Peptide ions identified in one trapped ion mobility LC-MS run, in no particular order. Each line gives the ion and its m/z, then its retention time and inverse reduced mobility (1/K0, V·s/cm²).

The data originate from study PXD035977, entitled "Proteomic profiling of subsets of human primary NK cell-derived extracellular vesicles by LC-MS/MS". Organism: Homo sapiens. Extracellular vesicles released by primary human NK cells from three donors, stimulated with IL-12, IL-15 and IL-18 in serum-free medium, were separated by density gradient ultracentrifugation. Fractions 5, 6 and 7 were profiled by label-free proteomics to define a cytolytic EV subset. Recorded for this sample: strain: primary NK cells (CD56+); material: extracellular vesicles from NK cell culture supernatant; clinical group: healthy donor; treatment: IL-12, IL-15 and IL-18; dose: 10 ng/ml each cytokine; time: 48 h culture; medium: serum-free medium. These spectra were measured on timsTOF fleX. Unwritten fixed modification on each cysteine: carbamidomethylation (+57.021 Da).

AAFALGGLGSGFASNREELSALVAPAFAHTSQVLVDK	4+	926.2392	53.9	1.212
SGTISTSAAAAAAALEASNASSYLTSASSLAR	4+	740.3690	51.9	1.038
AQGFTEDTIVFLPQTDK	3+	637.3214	40.4	0.874
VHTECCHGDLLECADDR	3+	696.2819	12.0	0.888
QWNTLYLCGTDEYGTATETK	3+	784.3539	33.3	1.011
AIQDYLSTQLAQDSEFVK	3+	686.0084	44.5	0.939
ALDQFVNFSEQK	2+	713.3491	30.3	0.984
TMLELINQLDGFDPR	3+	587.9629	54.4	0.891
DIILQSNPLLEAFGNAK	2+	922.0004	55.0	1.179
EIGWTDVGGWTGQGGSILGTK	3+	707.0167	45.2	0.971
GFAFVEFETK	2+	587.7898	35.3	0.923
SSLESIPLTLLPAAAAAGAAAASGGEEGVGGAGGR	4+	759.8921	56.4	1.069
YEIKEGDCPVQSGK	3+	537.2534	11.1	0.857
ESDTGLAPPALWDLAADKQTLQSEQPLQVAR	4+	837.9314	48.7	1.050
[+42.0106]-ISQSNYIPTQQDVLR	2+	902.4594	28.8	1.109
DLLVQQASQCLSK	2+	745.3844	27.6	1.019
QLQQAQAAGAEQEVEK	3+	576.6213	12.2	0.883
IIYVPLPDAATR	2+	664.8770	34.6	0.951
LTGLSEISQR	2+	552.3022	19.1	0.885
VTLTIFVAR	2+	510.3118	33.9	0.882
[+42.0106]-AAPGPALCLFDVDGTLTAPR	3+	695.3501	58.0	0.977
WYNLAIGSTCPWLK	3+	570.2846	45.1	0.894
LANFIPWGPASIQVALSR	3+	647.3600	55.1	0.935
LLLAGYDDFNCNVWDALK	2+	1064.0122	54.2	1.224
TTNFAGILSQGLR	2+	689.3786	37.1	0.976
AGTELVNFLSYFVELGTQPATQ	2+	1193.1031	65.5	1.275
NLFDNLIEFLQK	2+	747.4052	62.3	1.020
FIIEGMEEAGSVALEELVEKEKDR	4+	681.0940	53.4	0.951
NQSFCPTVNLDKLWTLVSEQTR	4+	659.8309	54.6	0.929